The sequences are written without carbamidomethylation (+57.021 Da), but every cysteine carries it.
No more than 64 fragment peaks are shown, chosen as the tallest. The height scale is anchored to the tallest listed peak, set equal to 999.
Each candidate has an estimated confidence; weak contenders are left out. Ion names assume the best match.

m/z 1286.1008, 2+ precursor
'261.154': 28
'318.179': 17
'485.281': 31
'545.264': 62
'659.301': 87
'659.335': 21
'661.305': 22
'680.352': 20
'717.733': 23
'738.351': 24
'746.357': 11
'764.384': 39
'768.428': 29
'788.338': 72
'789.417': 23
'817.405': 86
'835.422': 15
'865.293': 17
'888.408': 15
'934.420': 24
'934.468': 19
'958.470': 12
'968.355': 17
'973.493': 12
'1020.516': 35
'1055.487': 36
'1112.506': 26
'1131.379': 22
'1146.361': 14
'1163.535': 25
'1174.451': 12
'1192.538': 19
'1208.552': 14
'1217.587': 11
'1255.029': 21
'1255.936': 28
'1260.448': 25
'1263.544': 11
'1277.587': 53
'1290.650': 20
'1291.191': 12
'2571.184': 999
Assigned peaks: y2 +NK at 261.154; y3 +G at 318.179; y6 +DPE at 659.301; y7 +E at 788.338; y21²⁺ at 1112.506; b7 at 764.384; b8 +A at 835.422; b10 +GQ at 1020.516; b12 +GD at 1192.538; y11-NH3 at 1263.544; b6-H2O at 659.335; b8-H2O at 817.405; prec-NH3²⁺ at 1277.587; prec at 2571.184
Potential peptides:
1. FTVDTISAGQGDVM(ox)VFVEDPEGNK [90%]
Modifications: oxidation on M14; Formula: C111H171N27O41S; Calculated mass: 2570.1846 Da; Precursor mass error: +0.9 ppm; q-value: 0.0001; Species: Bos taurus; Measured neutral mass: 2570.187 Da; Order taken from the database: F1-V3, D4-S7, G9-Q10, G11-D12, V13-V17, D19-E21, N23-K24

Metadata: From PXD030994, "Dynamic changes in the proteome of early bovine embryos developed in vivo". Derived from Bos taurus. Sample details: strain: Holstein (donor dams); material: pooled embryos; setting: developed in vivo; time: blastocyst. Protein cleavage by trypsin. Data were collected on timsTOF Pro.